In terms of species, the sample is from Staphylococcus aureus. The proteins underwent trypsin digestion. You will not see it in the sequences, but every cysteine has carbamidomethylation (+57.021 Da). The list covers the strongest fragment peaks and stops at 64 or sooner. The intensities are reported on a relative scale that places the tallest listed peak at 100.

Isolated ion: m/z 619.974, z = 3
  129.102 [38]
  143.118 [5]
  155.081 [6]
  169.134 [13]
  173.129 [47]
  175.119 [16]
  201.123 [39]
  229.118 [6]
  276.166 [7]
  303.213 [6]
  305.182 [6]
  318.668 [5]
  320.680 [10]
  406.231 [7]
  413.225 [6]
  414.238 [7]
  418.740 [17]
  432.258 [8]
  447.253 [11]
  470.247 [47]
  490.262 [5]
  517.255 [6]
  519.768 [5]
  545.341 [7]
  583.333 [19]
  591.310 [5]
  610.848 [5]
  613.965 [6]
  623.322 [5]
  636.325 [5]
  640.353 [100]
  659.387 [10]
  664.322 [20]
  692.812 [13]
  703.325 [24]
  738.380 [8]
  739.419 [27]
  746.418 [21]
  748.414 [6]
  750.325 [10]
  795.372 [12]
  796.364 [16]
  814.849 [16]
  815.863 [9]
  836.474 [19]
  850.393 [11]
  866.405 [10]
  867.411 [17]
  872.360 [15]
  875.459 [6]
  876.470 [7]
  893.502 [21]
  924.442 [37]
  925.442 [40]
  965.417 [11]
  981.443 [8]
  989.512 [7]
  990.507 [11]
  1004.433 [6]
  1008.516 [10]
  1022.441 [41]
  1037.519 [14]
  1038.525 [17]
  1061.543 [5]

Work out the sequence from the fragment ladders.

Since the precursor at m/z 619.974 has charge 3+, its neutral mass is 1856.900 Da.

The y ions, taken from the C-terminus, build up from water plus a proton (19.018):
y1 175.119: +156.101 = R
y2 276.166: +101.047 = T
y3 413.225: +137.059 = H
y4 470.247: +57.022 = G
y5 583.333: +113.086 = L/I
y6 640.353: +57.020 = G
y7 739.419: +99.066 = V
y8 836.474: +97.055 = P
y9 893.502: +57.028 = G
y10 1008.516: +115.014 = D
Subtract the last y ion from the whole peptide (MH+): 849.39 = an unresolved gap

b-ion series, N-terminus onward, starting at 1.007 (a proton):
b ion 414.238: +413.231 = an unresolved gap
b ion 703.325: +289.087 = possibly C(+57.02) + E (order not shown)
b ion 850.393: +147.068 = F
b ion 965.417: +115.024 = D
b ion 1022.441: +57.024 = G

The steps fix {413.231}{289.087}FDGPVGLGHTR, where a mass stands for residues that they leave open. Any L could be I.

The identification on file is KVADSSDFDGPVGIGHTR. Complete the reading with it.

413.231 = KVAD (calculated 413.227)
289.087 = SSD (calculated 289.091)
Total: 1856.902 Da calculated, 1856.900 Da from the precursor.

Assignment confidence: high, 99%
Assignments:
640.35 → y6
470.25 → y4
1022.44 → b10
739.42 → y7
703.33 → b7
893.50 → y9
836.47 → y8
583.33 → y5
418.74 → y8^2+
175.12 → y1
965.42 → b9
447.25 → y9^2+
990.51 → y10-H2O
850.39 → b8
320.68 → y6^2+
1008.52 → y10
414.24 → b4
876.47 → y9-NH3
276.17 → y2
1004.43 → b10-H2O
613.97 → p-H2O^3+
155.08 → int GP
413.23 → y3
623.32 → y6-NH3